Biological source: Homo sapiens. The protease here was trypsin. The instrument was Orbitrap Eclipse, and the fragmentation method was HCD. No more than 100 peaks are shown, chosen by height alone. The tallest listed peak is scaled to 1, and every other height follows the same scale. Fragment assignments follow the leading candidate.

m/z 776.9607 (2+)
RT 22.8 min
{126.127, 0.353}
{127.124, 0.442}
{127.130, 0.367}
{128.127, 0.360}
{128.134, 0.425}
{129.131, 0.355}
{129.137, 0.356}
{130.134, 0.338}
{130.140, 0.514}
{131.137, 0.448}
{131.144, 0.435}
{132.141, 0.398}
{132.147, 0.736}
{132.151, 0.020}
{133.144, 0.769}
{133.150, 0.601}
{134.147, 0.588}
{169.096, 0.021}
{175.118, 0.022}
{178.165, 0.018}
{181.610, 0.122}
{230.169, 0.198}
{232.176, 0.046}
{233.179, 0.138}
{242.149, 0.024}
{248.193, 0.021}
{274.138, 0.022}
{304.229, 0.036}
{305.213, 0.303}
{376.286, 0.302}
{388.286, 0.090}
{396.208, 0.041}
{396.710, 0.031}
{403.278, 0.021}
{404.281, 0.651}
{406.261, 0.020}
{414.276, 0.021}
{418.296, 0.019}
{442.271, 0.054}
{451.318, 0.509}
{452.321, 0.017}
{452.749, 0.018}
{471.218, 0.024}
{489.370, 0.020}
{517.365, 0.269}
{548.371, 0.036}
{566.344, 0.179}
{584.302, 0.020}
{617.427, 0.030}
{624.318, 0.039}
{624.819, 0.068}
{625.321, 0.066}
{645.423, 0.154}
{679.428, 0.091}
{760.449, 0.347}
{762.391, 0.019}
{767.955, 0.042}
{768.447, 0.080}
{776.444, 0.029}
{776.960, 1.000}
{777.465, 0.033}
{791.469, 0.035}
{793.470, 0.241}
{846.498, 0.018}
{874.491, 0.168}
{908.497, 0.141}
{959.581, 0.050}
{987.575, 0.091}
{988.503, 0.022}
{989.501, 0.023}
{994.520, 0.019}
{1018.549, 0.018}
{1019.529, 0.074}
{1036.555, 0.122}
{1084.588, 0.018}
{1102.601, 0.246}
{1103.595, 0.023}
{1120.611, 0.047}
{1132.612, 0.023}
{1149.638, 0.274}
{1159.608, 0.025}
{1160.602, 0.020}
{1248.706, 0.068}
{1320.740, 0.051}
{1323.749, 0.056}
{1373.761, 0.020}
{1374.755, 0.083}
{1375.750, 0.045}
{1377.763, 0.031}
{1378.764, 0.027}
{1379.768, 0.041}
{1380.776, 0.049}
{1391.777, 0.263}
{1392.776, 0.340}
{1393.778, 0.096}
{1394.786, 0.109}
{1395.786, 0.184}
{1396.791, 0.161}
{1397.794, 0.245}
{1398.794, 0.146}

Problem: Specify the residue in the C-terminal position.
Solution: That is lysine (K).

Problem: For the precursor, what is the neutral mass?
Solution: Multiplying (m/z − 1.00728) by 2 gives a neutral mass of 1551.907 Da.

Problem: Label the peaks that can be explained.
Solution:
- 451.32: y1
- 566.34: y2
- 679.43: y3
- 793.47: y4
- 908.50: y5
- 1036.56: y6
- 1149.64: y7
- 404.28: b1
- 517.37: b2
- 645.42: b3
- 760.45: b4
- 874.49: b5
- 987.58: b6
- 1102.60: b7
- 1018.55: y6-H2O
- 1019.53: y6-NH3
- 1132.61: y7-NH3
- 1084.59: b7-H2O
- 376.29: a1
- 489.37: a2
- 617.43: a3
- 846.50: a5
- 959.58: a6
- 767.96: prec-H2O 2+
- 768.45: prec-NH3 2+
- 776.96: prec 2+
- 242.15: int LQ
- 471.22: int LQDN
- 305.21: whole tag
- 126.13: reporter ion
- 127.12: reporter ion
- 127.13: reporter ion
- 128.13: reporter ion
- 128.13: reporter ion
- 129.13: reporter ion
- 129.14: reporter ion
- 130.13: reporter ion
- 130.14: reporter ion
- 131.14: reporter ion
- 131.14: reporter ion
- 132.14: reporter ion
- 132.15: reporter ion
- 132.15: reporter ion
- 133.14: reporter ion
- 133.15: reporter ion
- 134.15: reporter ion
- 452.32: y1 M+1
- 777.47: prec 2+ M+1
- 1103.60: b7 M+1

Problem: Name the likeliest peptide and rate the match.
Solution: [TMTpro]-VLQDNLDK[TMTpro]
Est. probability: 99%
Next best: none

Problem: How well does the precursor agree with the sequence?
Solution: m/z (calc) = 776.9632; error = -3.2 ppm.

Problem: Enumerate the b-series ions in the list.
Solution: b1, b2, b3, b4, b5, b6 and b7.

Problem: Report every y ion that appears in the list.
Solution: y1, y2, y3, y4, y5, y6 and y7.

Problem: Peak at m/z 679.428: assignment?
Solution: Peak m/z 679.428 -> y3: the last 3 residues (LDK), charge 1+.